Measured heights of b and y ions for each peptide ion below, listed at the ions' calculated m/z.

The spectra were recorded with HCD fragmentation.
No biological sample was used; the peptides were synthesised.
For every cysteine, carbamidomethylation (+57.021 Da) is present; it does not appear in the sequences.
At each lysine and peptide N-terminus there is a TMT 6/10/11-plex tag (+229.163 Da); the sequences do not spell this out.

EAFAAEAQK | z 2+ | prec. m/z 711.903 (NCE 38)
m/z 359.213 I 100 b1
m/z 376.276 I 64 y1
m/z 430.250 I 81 b2
m/z 504.334 I 32 y2
m/z 575.371 I 59 y3
m/z 577.318 I 81 b3
m/z 648.355 I 70 b4
m/z 704.414 I 30 y4
m/z 719.393 I 45 b5
m/z 775.451 I 36 y5
m/z 846.488 I 29 y6
m/z 848.435 I 58 b6
m/z 919.472 I 25 b7
m/z 993.557 I 20 y7
m/z 1047.531 I 7 b8
m/z 1064.594 I 17 y8

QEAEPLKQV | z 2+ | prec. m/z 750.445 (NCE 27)
m/z 246.145 I 3 y2
m/z 358.229 I 46 b1
m/z 487.271 I 52 b2
m/z 558.308 I 22 b3
m/z 603.403 I 18 y3
m/z 627.877 I 86 b7++
m/z 687.351 I 100 b4
m/z 691.906 I 97 b8++
m/z 784.404 I 5 b5
m/z 813.540 I 94 y5
m/z 897.488 I 8 b6
m/z 942.582 I 15 y6
m/z 1013.619 I 23 y7
m/z 1142.662 I 21 y8

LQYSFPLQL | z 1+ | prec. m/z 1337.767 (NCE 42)
m/z 132.102 I 2 y1
m/z 260.160 I 3 y2
m/z 343.254 I 86 b1
m/z 471.313 I 100 b2
m/z 634.376 I 32 b3
m/z 721.408 I 21 b4
m/z 868.477 I 3 b5

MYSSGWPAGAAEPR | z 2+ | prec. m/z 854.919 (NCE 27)
m/z 175.119 I 10 y1
m/z 272.172 I 100 y2
m/z 361.211 I 26 b1
m/z 401.214 I 4 y3
m/z 524.274 I 22 b2
m/z 600.310 I 4 y6
m/z 611.306 I 9 b3
m/z 698.338 I 9 b4
m/z 755.360 I 13 b5
m/z 768.400 I 36 y8
m/z 941.439 I 40 b6
m/z 1011.501 I 7 y10
m/z 1098.533 I 8 y11
m/z 1109.529 I 3 b8
m/z 1185.565 I 11 y12
m/z 1308.624 I 4 b11
m/z 1348.628 I 12 y13
m/z 1437.667 I 23 b12

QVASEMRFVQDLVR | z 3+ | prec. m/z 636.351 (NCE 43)
m/z 120.081 I 23 immonium F
m/z 175.119 I 100 y1
m/z 274.187 I 8 y2
m/z 358.229 I 47 b1
m/z 387.271 I 77 y3
m/z 457.297 I 29 b2
m/z 516.279 I 13 b7++
m/z 528.334 I 27 b3
m/z 582.321 I 30 y9++
m/z 589.813 I 6 b8++
m/z 615.366 I 23 b4
m/z 639.347 I 9 b9++
m/z 690.359 I 2 y11++
m/z 703.377 I 9 b10++
m/z 725.877 I 6 y12++
m/z 729.425 I 15 y6
m/z 744.409 I 30 b5
m/z 760.890 I 68 b11++
m/z 775.411 I 7 y13++
m/z 817.432 I 8 b12++
m/z 866.966 I 3 b13++
m/z 875.449 I 24 b6
m/z 876.494 I 40 y7

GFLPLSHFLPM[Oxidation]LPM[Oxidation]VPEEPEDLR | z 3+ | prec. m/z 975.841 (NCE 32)
m/z 175.119 I 5 y1
m/z 288.203 I 41 y2
m/z 403.230 I 3 y3
m/z 434.260 I 4 b2
m/z 491.290 I 87 b7++
m/z 492.735 I 2 y8++
m/z 547.344 I 18 b3
m/z 564.824 I 100 b8++
m/z 621.366 I 69 b9++
m/z 629.325 I 19 y5
m/z 644.397 I 1 b4
m/z 664.314 I 14 y11++
m/z 669.892 I 6 b10++
m/z 720.856 I 4 y12++
m/z 743.410 I 39 b11++
m/z 757.481 I 13 b5
m/z 758.368 I 7 y6
m/z 799.952 I 24 b12++
m/z 842.900 I 24 y14++
m/z 844.513 I 43 b6
m/z 848.478 I 2 b13++
m/z 887.411 I 2 y7
m/z 899.442 I 4 y15++
m/z 921.996 I 7 b14++
m/z 971.530 I 8 b15++
m/z 981.572 I 22 b7
m/z 984.463 I 59 y8
m/z 1083.532 I 9 y9
m/z 1084.578 I 2 b17++
m/z 1128.640 I 27 b8
m/z 1149.099 I 2 b18++
m/z 1230.567 I 2 y10
m/z 1241.724 I 46 b9
m/z 1319.660 I 3 b21++
m/z 1327.620 I 47 y11
m/z 1440.704 I 6 y12
m/z 1485.812 I 2 b11
m/z 1587.739 I 2 y13
m/z 1598.897 I 3 b12
m/z 1684.792 I 17 y14
m/z 1797.876 I 2 y15

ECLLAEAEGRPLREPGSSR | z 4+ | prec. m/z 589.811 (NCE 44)
m/z 175.119 I 23 y1
m/z 252.132 I 2 y5++
m/z 262.151 I 4 y2
m/z 349.183 I 2 y3
m/z 359.213 I 31 b1
m/z 394.704 I 2 y7++
m/z 404.558 I 8 y11+++
m/z 406.204 I 8 y4
m/z 471.252 I 5 y13+++
m/z 499.773 I 15 y9++
m/z 503.257 I 53 y5
m/z 519.243 I 100 b2
m/z 537.945 I 1 y15+++
m/z 575.639 I 2 y16+++
m/z 606.334 I 5 y11++
m/z 613.334 I 1 y17+++
m/z 632.328 I 67 b3
m/z 706.374 I 3 y13++
m/z 728.377 I 7 b11++
m/z 745.412 I 28 b4
m/z 770.895 I 2 y14++
m/z 784.919 I 4 b12++
m/z 806.414 I 4 y15++
m/z 816.449 I 13 b5
m/z 862.956 I 1 y16++
m/z 919.498 I 2 y17++
m/z 945.491 I 7 b6
m/z 998.538 I 1 y9
m/z 1016.528 I 2 b7
m/z 1145.571 I 1 b8